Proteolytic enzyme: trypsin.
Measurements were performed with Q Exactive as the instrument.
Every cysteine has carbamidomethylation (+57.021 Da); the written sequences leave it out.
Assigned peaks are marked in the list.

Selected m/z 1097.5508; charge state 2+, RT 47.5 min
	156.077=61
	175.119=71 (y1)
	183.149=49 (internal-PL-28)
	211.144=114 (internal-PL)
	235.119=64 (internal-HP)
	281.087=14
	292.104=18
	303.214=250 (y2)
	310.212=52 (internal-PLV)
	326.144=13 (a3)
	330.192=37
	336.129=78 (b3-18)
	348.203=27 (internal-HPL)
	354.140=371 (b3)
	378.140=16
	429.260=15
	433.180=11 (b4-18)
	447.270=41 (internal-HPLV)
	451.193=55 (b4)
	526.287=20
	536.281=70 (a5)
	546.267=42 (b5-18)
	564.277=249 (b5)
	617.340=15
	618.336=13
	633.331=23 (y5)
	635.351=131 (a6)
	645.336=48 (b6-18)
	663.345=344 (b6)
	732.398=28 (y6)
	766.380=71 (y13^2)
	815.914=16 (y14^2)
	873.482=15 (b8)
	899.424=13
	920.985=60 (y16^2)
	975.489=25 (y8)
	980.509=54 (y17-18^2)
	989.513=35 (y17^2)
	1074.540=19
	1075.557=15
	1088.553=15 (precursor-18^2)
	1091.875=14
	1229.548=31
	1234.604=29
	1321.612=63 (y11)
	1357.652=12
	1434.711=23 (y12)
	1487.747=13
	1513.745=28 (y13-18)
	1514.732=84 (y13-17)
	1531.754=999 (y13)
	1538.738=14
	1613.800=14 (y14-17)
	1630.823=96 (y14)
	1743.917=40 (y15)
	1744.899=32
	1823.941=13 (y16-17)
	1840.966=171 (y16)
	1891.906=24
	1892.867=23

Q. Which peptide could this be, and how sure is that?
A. TDHPLVPISCVNEVTNDKR - 99%

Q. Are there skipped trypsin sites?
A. 1 in total, after K18.

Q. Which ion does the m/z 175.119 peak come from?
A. The ion y1 accounts for m/z 175.119: the last residue (R), charge 1+.